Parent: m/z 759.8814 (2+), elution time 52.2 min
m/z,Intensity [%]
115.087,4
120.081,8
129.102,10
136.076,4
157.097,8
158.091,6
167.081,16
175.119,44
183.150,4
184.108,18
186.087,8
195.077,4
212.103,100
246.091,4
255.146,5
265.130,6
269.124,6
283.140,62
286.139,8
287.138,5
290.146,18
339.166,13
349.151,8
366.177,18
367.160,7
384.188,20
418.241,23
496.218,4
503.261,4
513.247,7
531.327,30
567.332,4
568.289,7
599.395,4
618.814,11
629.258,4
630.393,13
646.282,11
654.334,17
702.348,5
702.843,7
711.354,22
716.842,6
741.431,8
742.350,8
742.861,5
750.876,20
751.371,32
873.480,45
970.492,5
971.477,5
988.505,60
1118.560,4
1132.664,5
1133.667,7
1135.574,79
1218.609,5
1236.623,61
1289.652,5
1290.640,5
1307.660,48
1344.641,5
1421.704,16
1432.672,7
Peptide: PNATFDDQVLKDR 0.99
Elemental formula: C65H103N19O23; Calculated monoisotopic mass: 1517.7474 Da; Error: +0.5 ppm; Intensity explained: 87%; Bond coverage: 11 of 12; Precursor neutral mass: 1517.748 Da; Cleavage: one end was not made by the enzyme
What each peak is: b2 = 212.103, y9 = 1135.574, b3 = 283.140, y10 = 1236.623, y8 = 988.505, y11 = 1307.660, y7 = 873.480, y1 = 175.119, precursor-17^2 = 751.371, y4 = 531.327, y3 = 418.241, y12^2 = 711.354, precursor-18^2 = 750.876, b4 = 384.188, y2 = 290.146, b4-18 = 366.177, a2 = 184.108, y11^2 = 654.334, y12 = 1421.704, y5 = 630.393, b6 = 646.282, y10^2 = 618.814, y6-17 = 741.431, immonium F = 120.081, int NA = 186.087, b4-17 = 367.160, y12-17^2 = 702.843, b5-18 = 513.247, y9^2 = 568.289, y1-17 = 158.091, b3-18 = 265.130, int NAT-18 = 269.124, int NAT = 287.138, y12-18^2 = 702.348, y11-18 = 1289.652, b12 = 1344.641, y8-17 = 971.477, y8-18 = 970.492, y11-17 = 1290.640, y10-18 = 1218.609, a3 = 255.146, b6-17 = 629.258, b2-17 = 195.077

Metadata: The biological source of the sample is Maribacter sp. MAR_2009_72. The proteins had been digested by trypsin. Instrument: Q Exactive HF; fragmentation: HCD.